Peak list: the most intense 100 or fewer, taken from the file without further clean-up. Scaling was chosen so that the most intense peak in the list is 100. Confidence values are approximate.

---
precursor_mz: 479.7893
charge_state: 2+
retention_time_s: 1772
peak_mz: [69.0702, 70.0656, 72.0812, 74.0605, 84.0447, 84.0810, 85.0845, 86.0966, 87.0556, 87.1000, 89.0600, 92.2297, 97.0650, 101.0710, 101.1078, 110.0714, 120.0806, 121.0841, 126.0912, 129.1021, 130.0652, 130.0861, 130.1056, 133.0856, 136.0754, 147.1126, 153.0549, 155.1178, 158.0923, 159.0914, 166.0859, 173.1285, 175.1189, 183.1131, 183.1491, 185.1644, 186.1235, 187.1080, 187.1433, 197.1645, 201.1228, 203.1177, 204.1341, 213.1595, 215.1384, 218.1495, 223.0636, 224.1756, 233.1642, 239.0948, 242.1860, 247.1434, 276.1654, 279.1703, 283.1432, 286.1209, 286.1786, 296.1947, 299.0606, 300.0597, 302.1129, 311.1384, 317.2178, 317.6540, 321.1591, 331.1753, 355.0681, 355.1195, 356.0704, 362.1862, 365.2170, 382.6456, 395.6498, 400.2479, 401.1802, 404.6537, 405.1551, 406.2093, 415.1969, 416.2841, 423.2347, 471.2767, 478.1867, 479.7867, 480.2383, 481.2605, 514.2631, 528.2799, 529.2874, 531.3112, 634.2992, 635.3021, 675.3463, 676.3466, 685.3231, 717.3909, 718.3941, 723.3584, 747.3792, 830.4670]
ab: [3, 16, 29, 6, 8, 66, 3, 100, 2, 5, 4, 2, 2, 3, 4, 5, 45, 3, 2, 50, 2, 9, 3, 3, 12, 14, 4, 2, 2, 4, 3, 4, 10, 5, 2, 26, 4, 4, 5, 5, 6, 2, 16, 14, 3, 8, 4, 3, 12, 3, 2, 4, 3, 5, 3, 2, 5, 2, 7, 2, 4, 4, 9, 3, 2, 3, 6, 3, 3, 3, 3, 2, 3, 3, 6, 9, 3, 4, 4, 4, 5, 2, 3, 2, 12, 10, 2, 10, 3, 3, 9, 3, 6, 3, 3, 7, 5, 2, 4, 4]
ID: KLWDVLGK
Probability: 99%
Modified residues: none
Calculated mass: 957.5648 Da
Precursor mass error: -0.7 ppm
Matched intensity: 47%
Backbone bonds with an ion: 7 of 7
Species: Drosophila melanogaster
Residues the ladder does not order: none
Annotated peaks: 72.0812 immonium V; 84.0810 immonium K-NH3; 85.0845 immonium K-NH3 M+1; 86.0966 immonium L/I; 87.1000 immonium L/I M+1; 101.1078 a1; 129.1021 y1-H2O; 130.0861 y1-NH3; 130.1056 y1-H2O M+1; 147.1126 y1; 159.0914 immonium W; 186.1235 y2-H2O; 187.1080 y2-NH3; 204.1341 y2; 224.1756 b2-H2O; 242.1860 b2; 317.2178 y3; 401.1802 internal WDV; 415.1969 internal LWD; 416.2841 y4; 471.2767 parent-NH3++; 479.7867 parent++; 514.2631 internal LWDV; 531.3112 y5; 717.3909 y6; 718.3941 y6 M+1; 830.4670 y7

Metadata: Organism: Drosophila melanogaster. Recorded for this sample: material: larval hemolymph; genotype: fat body Mgat2-V5-TurboID (Golgi-targeted); treatment: wing disc ablation. enzyme=trypsin. Data were collected with HCD fragmentation on Q Exactive.